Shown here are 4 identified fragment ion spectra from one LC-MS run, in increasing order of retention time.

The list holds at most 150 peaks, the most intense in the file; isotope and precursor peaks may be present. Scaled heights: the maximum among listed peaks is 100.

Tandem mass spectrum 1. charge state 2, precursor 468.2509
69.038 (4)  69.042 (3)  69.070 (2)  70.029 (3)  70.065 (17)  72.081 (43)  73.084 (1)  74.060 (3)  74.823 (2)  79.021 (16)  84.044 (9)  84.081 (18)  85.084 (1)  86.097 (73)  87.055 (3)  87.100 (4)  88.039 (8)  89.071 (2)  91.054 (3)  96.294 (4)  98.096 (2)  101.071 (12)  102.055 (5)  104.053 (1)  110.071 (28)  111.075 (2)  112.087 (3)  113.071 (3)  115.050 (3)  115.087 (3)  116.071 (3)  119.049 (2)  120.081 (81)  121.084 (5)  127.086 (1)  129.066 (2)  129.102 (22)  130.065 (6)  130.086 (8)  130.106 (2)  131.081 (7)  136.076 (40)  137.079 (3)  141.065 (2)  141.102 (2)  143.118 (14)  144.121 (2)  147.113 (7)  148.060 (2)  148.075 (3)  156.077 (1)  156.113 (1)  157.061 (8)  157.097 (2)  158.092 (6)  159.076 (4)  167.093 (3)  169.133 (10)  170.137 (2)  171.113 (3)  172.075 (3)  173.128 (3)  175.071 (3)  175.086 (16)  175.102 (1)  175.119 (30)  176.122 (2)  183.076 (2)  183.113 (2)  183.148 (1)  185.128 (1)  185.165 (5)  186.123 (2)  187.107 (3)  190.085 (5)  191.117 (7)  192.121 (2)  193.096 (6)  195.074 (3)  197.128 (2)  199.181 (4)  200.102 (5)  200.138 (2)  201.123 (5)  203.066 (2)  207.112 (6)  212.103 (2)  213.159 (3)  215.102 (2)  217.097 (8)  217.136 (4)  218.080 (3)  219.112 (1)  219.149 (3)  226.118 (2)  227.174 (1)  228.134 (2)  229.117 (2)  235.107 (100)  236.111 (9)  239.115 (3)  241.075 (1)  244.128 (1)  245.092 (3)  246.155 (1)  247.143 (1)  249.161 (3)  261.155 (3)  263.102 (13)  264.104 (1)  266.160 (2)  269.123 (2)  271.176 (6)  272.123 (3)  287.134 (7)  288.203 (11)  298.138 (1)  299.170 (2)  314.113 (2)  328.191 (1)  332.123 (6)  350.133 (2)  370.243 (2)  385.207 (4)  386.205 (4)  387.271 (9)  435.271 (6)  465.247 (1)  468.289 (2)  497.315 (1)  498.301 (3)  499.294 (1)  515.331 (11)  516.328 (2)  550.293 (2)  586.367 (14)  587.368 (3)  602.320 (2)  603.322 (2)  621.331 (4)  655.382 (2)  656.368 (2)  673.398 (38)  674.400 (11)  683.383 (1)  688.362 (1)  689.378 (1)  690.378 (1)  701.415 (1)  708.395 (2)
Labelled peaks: 175.12 -> y1 +R, 288.20 -> y2 +L, 387.27 -> y3 +V, 515.33 -> y4 +Q, 586.37 -> y5 +A, 673.40 -> y6 +S, 263.10 -> b2 +DF, 350.13 -> b3 +S, 158.09 -> y1-NH3, 271.18 -> y2-NH3, 370.24 -> y3-NH3, 497.32 -> y4-H2O, 498.30 -> y4-NH3, 655.38 -> y6-H2O, 656.37 -> y6-NH3, 245.09 -> b2-H2O, 332.12 -> b3-H2O, 88.04 -> a1, 235.11 -> a2, 131.08 -> int(SA-CO), 141.07 -> int(SA-H2O), 159.08 -> int(SA), 185.17 -> int(VL-CO), 200.10 -> int(AQ), 200.14 -> int(QV-CO), 213.16 -> int(VL), 228.13 -> int(QV), 269.12 -> int(SAQ-H2O), 287.13 -> int(SAQ), 299.17 -> int(AQV), 386.21 -> int(SAQV), 72.08 -> imm. V, 84.04 -> imm. Q-NH3, 86.10 -> imm. L/I, 101.07 -> imm. Q, 112.09 -> imm. R-NH3, 120.08 -> imm. F, 73.08 -> imm. V M+1, 87.10 -> imm. L/I M+1, 121.08 -> imm. F M+1, 176.12 -> y1 M+1, 236.11 -> a2 M+1, 264.10 -> b2 M+1, 587.37 -> y5 M+1, 674.40 -> y6 M+1
Candidates: {"DFSAQVLR": "99%"}

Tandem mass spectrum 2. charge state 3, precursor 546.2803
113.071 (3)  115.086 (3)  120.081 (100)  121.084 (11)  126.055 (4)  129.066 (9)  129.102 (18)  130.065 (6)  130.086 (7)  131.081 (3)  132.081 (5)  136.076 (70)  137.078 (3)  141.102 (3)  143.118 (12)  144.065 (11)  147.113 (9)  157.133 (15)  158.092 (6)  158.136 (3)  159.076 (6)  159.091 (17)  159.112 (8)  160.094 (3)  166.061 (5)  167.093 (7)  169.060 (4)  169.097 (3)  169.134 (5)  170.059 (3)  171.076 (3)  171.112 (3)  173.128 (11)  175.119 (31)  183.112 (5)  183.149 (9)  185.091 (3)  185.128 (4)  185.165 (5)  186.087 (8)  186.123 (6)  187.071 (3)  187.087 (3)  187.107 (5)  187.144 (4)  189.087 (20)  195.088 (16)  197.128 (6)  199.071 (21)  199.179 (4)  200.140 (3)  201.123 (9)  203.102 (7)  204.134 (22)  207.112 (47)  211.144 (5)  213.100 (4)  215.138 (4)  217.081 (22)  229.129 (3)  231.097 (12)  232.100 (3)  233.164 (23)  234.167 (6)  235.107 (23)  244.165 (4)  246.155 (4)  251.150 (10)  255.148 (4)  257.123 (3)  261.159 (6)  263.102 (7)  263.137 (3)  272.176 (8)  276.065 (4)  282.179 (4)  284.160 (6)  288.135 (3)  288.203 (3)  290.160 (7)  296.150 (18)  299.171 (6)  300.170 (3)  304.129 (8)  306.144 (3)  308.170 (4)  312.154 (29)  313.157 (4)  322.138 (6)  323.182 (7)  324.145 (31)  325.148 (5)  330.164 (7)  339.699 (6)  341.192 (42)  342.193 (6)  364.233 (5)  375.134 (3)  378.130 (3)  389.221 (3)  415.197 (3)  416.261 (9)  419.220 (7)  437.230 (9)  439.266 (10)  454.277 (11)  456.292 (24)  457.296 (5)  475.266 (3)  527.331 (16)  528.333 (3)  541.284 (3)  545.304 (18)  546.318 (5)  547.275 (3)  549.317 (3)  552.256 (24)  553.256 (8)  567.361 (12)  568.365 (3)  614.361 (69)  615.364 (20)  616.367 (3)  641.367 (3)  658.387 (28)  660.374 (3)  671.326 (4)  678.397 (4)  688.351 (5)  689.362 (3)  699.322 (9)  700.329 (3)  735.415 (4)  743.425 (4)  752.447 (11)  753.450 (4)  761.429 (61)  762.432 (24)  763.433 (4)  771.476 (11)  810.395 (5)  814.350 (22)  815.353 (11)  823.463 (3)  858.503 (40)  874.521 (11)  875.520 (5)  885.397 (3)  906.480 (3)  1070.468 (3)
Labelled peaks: 147.11 -> y1 +K, 204.13 -> y2 +G, 341.19 -> y3 +H, 454.28 -> y4 +I, 567.36 -> y5 +L, 752.45 -> y7 +GQ, 324.15 -> b2 +HW, 437.23 -> b3 +I, 552.26 -> b4 +D, 699.32 -> b5 +F, 814.35 -> b6 +D, 1070.47 -> b9 +AGQ, 129.10 -> y1-H2O, 130.09 -> y1-NH3, 186.12 -> y2-H2O, 187.11 -> y2-NH3, 323.18 -> y3-H2O, 678.40 -> y6-NH3, 339.70 -> y6-NH3²⁺, 735.42 -> y7-NH3, 419.22 -> b3-H2O, 296.15 -> a2, 671.33 -> a5, 257.12 -> int(AGQ), 299.17 -> int(GQL), 308.17 -> int(IHG), 364.23 -> int(LIH), 378.13 -> int(DFD), 415.20 -> int(WID), 120.08 -> imm. F, 159.09 -> imm. W, 121.08 -> imm. F M+1, 160.09 -> imm. W M+1, 325.15 -> b2 M+1, 342.19 -> y3 M+1, 553.26 -> b4 M+1, 568.37 -> y5 M+1, 700.33 -> b5 M+1, 753.45 -> y7 M+1, 815.35 -> b6 M+1
Candidates: {"HWIDFDAGQLIHGK": "99%"}
Likely co-fragmented peptide: AYSLLEQLR, 2+, precursor 546.81. Ions: 175.12 -> y1, 235.11 -> b2, 288.20 -> y2, 322.14 -> b3, 416.26 -> y3, 545.30 -> y4, 658.39 -> y5, 771.48 -> y6, 858.50 -> y7

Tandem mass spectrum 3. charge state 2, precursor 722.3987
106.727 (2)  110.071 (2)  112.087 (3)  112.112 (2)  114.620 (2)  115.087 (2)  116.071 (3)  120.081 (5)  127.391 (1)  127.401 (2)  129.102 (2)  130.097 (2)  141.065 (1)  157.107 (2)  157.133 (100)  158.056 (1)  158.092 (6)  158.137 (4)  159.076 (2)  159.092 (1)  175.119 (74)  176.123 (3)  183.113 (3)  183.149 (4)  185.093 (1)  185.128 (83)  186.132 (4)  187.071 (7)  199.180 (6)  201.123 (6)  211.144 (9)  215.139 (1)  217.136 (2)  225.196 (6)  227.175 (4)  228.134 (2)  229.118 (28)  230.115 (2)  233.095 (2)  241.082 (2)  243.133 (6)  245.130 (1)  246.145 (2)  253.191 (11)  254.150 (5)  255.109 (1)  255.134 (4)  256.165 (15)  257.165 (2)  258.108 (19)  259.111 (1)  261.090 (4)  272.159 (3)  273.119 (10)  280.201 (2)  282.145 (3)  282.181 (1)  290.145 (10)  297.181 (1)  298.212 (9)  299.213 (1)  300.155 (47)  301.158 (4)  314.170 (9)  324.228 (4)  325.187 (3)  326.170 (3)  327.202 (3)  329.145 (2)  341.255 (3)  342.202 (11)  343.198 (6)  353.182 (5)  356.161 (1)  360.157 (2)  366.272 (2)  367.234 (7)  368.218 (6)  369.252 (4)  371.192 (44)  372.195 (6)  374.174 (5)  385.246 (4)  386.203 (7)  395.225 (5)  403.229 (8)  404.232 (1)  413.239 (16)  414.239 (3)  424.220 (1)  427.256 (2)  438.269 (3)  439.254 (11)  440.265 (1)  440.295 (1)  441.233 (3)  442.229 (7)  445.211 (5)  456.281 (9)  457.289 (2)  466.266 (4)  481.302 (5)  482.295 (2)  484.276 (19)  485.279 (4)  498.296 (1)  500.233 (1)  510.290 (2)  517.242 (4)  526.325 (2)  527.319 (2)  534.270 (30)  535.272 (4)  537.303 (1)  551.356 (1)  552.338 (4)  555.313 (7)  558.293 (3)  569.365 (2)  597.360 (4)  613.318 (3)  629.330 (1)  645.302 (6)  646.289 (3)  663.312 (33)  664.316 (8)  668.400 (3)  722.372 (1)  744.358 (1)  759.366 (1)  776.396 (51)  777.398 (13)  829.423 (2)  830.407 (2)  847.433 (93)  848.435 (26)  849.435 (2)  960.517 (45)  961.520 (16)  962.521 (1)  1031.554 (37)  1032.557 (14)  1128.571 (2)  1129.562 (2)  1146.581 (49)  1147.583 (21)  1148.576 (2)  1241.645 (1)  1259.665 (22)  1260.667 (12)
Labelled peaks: 175.12 -> y1 +R, 290.15 -> y2 +D, 403.23 -> y3 +L, 534.27 -> y4 +M, 663.31 -> y5 +E, 776.40 -> y6 +I, 847.43 -> y7 +A, 424.22 -> y7²⁺, 960.52 -> y8 +L, 1031.55 -> y9 +A, 1146.58 -> y10 +D, 1259.67 -> y11 +L, 185.13 -> b2 +AL, 298.21 -> b3 +L, 413.24 -> b4 +D, 484.28 -> b5 +A, 597.36 -> b6 +L, 668.40 -> b7 +A, 157.11 -> y1-H2O, 158.09 -> y1-NH3, 273.12 -> y2-NH3, 386.20 -> y3-NH3, 517.24 -> y4-NH3, 645.30 -> y5-H2O, 646.29 -> y5-NH3, 759.37 -> y6-NH3, 829.42 -> y7-H2O, 830.41 -> y7-NH3, 1128.57 -> y10-H2O, 1129.56 -> y10-NH3, 1241.65 -> y11-H2O, 280.20 -> b3-H2O, 395.23 -> b4-H2O, 466.27 -> b5-H2O, 157.13 -> a2, 385.25 -> a4, 456.28 -> a5, 569.37 -> a6, 159.08 -> int(DA-CO), 187.07 -> int(DA), 199.18 -> int(LL-CO), 201.12 -> int(LD-CO), 215.14 -> int(IE-CO), 217.14 -> int(ML-CO), 227.18 -> int(LL), 229.12 -> int(LD), 233.10 -> int(EM-CO), 243.13 -> int(IE), 245.13 -> int(ML), 256.17 -> int(ALA), 261.09 -> int(EM), 300.16 -> int(LDA), 314.17 -> int(AIE), 342.20 -> int(LLD), 356.16 -> int(IEM-H2O), 360.16 -> int(MLD), 369.25 -> int(ALAI), 371.19 -> int(DALA), 374.17 -> int(IEM), 427.26 -> int(LAIE), 445.21 -> int(AIEM), 112.09 -> imm. R-NH3, 158.14 -> a2 M+1, 176.12 -> y1 M+1, 186.13 -> b2 M+1, 299.21 -> b3 M+1, 301.16 -> int(LDA) M+1, 372.20 -> int(DALA) M+1, 404.23 -> y3 M+1, 414.24 -> b4 M+1, 457.29 -> a5 M+1, 485.28 -> b5 M+1, 535.27 -> y4 M+1, 664.32 -> y5 M+1, 777.40 -> y6 M+1, 848.44 -> y7 M+1, 849.44 -> y7 M+2, 961.52 -> y8 M+1, 962.52 -> y8 M+2, 1032.56 -> y9 M+1, 1147.58 -> y10 M+1, 1260.67 -> y11 M+1
Candidates: {"ALLDALAIEMLDR": "99%"}

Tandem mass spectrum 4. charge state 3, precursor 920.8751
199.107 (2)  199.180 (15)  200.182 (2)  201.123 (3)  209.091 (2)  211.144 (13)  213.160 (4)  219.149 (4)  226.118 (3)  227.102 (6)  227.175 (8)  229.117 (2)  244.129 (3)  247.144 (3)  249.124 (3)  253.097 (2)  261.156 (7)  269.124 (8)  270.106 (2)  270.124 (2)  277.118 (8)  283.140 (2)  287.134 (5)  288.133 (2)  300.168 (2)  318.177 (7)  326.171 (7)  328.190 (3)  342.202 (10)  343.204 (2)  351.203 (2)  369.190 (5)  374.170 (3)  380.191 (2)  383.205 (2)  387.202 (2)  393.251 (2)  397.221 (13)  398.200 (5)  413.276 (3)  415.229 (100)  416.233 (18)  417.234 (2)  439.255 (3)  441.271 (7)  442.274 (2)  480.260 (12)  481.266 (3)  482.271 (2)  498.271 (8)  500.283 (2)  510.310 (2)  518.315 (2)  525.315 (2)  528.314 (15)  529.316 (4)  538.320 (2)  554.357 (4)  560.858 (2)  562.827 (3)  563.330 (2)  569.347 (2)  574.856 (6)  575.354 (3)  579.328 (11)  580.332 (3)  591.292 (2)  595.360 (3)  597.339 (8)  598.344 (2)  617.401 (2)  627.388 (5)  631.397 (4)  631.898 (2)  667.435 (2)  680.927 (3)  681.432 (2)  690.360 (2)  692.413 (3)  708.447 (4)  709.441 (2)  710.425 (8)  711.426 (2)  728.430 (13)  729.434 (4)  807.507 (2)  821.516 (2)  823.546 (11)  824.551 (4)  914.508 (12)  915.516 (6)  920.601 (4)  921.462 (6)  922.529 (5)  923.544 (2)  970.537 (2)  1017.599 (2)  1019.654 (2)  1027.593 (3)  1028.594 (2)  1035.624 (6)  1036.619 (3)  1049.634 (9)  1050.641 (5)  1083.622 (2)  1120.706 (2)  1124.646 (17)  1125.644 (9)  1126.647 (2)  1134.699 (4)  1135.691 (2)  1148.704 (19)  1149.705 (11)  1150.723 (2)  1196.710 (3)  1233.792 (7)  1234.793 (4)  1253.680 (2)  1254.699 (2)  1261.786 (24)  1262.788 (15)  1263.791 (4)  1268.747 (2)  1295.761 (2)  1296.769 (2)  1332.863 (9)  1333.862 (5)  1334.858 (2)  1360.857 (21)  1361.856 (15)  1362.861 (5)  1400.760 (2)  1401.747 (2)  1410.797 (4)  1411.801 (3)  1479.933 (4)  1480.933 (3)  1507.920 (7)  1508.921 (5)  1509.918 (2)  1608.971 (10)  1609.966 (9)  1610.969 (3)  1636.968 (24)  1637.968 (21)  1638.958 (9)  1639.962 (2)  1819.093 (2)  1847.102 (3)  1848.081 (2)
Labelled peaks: 261.16 -> y2 +NK, 318.18 -> y3 +G, 415.23 -> y4 +P, 528.31 -> y5 +I, 627.39 -> y6 +V, 728.43 -> y7 +T, 914.51 -> y8 +W, 1027.59 -> y9 +L, 1124.65 -> y10 +P, 562.83 -> y10²⁺, 1253.68 -> y11 +E, 1400.76 -> y12 +F, 227.18 -> b2 +LI, 342.20 -> b3 +D, 441.27 -> b4 +V, 554.36 -> b5 +L, 667.44 -> b6 +L, 823.55 -> b7 +R, 1049.63 -> b9 +PE, 1148.70 -> b10 +V, 574.86 -> b10²⁺, 1261.79 -> b11 +L, 631.40 -> b11²⁺, 1360.86 -> b12 +V, 680.93 -> b12²⁺, 1507.92 -> b13 +F, 1636.97 -> b14 +E, 1847.10 -> b16 +PL, 244.13 -> y2-NH3, 300.17 -> y3-H2O, 397.22 -> y4-H2O, 398.20 -> y4-NH3, 710.43 -> y7-H2O, 199.18 -> a2, 413.28 -> a4, 1120.71 -> a10, 1233.79 -> a11, 1332.86 -> a12, 1479.93 -> a13, 1608.97 -> a14, 199.11 -> int(PE-CO), 201.12 -> int(TV), 209.09 -> int(PE-H2O), 211.14 -> int(PL), 213.16 -> int(VL), 219.15 -> int(VF-CO), 227.10 -> int(PE), 229.12 -> int(ID), 247.14 -> int(VF), 249.12 -> int(FE-CO), 269.12 -> int(PGN), 270.12 -> int(WT-H2O), 277.12 -> int(FE), 288.13 -> int(WT), 326.17 -> int(PEV), 369.19 -> int(WTV-H2O), 374.17 -> int(FEP), 383.21 -> int(RPE), 387.20 -> int(WTV), 439.26 -> int(PEVL), 482.27 -> int(RPEV), 498.27 -> int(PLWT), 500.28 -> int(LWTV), 538.32 -> int(PEVLV), 597.34 -> int(PLWTV), 200.18 -> a2 M+1, 343.20 -> b3 M+1, 416.23 -> y4 M+1, 417.23 -> y4 M+2, 442.27 -> b4 M+1, 529.32 -> y5 M+1, 563.33 -> y10²⁺ M+1, 575.35 -> b10²⁺ M+1, 598.34 -> int(PLWTV) M+1, 631.90 -> b11²⁺ M+1, 681.43 -> b12²⁺ M+1, 711.43 -> y7-H2O M+1, 729.43 -> y7 M+1, 824.55 -> b7 M+1, 915.52 -> y8 M+1, 1028.59 -> y9 M+1, 1050.64 -> b9 M+1, 1125.64 -> y10 M+1, 1126.65 -> y10 M+2, 1149.71 -> b10 M+1, 1234.79 -> a11 M+1, 1262.79 -> b11 M+1, 1263.79 -> b11 M+2, 1333.86 -> a12 M+1, 1334.86 -> a12 M+2, 1361.86 -> b12 M+1, 1362.86 -> b12 M+2, 1480.93 -> a13 M+1, 1508.92 -> b13 M+1, 1509.92 -> b13 M+2, 1609.97 -> a14 M+1, 1610.97 -> a14 M+2, 1637.97 -> b14 M+1, 1638.96 -> b14 M+2, 1639.96 -> b14 M+3
Candidates: {"LIDVLLRPEVLVFEPLWTVIPGNK": "99%"}

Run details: This one is from Escherichia coli. Cleaved with trypsin. The instrument in this experiment was Q Exactive; ions were fragmented by HCD.